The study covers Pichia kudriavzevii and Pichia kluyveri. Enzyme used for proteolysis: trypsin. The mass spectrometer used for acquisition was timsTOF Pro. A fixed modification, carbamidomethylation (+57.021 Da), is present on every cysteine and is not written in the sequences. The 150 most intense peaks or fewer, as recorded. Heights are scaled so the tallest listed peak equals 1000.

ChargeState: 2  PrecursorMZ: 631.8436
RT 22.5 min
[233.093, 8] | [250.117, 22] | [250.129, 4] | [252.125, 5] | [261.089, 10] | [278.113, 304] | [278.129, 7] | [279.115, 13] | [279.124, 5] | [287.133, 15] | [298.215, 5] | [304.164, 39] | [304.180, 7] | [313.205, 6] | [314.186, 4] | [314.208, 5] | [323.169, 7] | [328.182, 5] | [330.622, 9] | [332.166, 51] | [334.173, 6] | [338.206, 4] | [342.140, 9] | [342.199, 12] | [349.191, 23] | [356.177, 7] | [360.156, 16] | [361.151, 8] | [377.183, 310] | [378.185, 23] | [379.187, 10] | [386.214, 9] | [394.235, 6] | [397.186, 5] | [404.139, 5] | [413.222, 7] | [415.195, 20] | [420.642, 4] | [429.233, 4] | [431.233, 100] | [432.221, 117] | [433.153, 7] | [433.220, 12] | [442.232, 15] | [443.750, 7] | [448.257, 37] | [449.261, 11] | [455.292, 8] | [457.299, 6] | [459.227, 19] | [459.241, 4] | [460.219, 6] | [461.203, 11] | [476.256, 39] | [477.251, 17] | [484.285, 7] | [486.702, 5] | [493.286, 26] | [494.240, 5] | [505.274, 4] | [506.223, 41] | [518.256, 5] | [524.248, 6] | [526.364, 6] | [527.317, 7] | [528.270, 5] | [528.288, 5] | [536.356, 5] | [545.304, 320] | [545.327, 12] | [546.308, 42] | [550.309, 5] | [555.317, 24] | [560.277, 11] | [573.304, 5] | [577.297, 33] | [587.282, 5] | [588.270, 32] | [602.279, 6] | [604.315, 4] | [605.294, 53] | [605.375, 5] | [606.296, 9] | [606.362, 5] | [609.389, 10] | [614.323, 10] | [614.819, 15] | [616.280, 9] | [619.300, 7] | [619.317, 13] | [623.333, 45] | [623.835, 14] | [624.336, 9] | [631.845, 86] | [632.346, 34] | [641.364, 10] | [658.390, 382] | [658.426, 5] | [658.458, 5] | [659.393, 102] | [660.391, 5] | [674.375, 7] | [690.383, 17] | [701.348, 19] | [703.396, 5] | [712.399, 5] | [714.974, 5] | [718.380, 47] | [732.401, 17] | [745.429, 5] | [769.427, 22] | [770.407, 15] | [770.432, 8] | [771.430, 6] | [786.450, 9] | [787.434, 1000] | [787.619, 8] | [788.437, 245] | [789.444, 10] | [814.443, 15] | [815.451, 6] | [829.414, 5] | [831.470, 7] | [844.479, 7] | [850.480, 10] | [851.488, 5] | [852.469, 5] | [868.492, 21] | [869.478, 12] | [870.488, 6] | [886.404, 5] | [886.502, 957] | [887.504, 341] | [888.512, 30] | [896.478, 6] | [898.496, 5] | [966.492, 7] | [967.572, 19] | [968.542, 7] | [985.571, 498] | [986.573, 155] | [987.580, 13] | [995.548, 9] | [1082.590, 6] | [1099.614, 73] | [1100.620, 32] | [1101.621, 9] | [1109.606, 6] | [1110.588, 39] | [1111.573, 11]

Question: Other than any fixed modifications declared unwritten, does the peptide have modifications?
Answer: Modifications to report: none.

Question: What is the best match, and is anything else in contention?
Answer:
* YNVVEILQER | high

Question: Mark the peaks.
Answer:
a2	250.117
b2-NH3	261.089
b2	278.113
b2 isotope	279.115
y2-NH3	287.133
y2	304.164
a3	349.191
b3-NH3	360.156
b3	377.183
b3 isotope	378.185
b3 2nd isotope	379.187
y3-NH3	415.195
y3	432.221
y3 isotope	433.220
int NVVE	442.232
y7^2	443.750
a4	448.257
a4 isotope	449.261
b4-NH3	459.227
b4	476.256
y8-H2O^2	484.285
y8^2	493.286
y4	545.304
y4 isotope	546.308
y9^2	550.309
a5	577.297
b5-H2O	587.282
b5-NH3	588.270
b5	605.294
b5 isotope	606.296
prec-NH3^2	623.333
prec-NH3^2 isotope	623.835
prec-NH3^2 2nd isotope	624.336
prec^2	631.845
prec^2 isotope	632.346
y5-NH3	641.364
y5	658.390
y5 isotope	659.393
y5 2nd isotope	660.391
a6	690.383
b6-NH3	701.348
b6	718.380
y6-H2O	769.427
y6-NH3	770.407
y6-H2O isotope	770.432
y6-H2O 2nd isotope	771.430
y6	787.434
y6 isotope	788.437
y6 2nd isotope	789.444
b7-NH3	814.443
b7-NH3 isotope	815.451
b7	831.470
y7-H2O	868.492
y7-NH3	869.478
y7-NH3 isotope	870.488
y7	886.502
y7 isotope	887.504
y7 2nd isotope	888.512
y8-NH3	968.542
y8	985.571
y8 isotope	986.573
y8 2nd isotope	987.580
y9-NH3	1082.590
y9	1099.614
y9 isotope	1100.620
y9 2nd isotope	1101.621

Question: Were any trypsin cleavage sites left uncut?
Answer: Missed cleavages: none.

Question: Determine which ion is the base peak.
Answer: m/z 787.434 corresponds to y6, i.e. the last 6 residues (EILQER), charge 1+.

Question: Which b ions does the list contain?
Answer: b2, b3, b4, b5, b6 and b7.

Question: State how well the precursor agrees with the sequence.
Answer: The m/z calculates to 631.8406, so the error is +4.7 ppm.